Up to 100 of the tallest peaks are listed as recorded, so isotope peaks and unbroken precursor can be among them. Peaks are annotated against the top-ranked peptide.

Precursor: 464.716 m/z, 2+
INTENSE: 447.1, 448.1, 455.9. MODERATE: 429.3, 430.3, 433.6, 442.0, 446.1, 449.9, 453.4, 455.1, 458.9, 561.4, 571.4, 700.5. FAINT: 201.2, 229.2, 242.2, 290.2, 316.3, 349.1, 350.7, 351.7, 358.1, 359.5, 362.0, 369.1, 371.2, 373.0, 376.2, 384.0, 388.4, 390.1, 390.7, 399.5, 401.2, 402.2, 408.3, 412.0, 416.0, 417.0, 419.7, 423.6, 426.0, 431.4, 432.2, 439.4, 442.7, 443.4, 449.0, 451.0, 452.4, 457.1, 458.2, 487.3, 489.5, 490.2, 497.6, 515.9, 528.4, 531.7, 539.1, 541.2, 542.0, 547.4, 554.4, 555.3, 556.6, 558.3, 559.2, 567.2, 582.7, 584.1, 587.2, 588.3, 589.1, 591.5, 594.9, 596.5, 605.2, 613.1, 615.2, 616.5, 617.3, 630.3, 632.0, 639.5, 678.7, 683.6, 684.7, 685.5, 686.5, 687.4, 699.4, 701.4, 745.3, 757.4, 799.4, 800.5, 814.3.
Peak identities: 371.2 [y3], 571.4 [y5], 700.5 [y6], 229.2 [b2], 358.1 [b3], 558.3 [b5], 687.4 [b6], 554.4 [y5-NH3], 201.2 [a2], 455.9 [prec-H2O++], 701.4 [y6 M+1]
Candidates: {"DLEEAEGR[+10.0083]": "30%"}

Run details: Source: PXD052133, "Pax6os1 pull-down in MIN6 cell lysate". Taxonomy: Mus musculus. The sample: strain: MIN6; material: cell lysate; treatment: RNA pull-down; bait: Pax6os1 (heavy) mixed with Slc16a1 3' UTR control (light). Protease for the digest: trypsin. The instrument in this experiment was Orbitrap Fusion; ions were fragmented by CID. MS2 resolution: low (0.5 m/z tolerance).